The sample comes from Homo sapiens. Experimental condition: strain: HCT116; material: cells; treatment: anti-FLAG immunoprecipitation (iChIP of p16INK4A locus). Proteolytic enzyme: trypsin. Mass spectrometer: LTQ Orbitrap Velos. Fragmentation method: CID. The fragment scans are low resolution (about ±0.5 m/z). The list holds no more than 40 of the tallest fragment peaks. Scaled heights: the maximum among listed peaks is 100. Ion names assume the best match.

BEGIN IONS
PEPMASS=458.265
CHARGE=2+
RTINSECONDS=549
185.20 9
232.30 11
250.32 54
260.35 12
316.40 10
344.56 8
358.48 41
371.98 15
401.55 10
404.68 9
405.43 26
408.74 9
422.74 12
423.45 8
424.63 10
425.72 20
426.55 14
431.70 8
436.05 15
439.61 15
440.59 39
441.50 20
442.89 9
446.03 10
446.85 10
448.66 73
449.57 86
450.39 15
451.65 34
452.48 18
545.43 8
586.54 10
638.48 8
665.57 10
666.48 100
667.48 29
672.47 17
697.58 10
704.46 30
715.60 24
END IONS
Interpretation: no reliable match
Neutral mass: 914.515 Da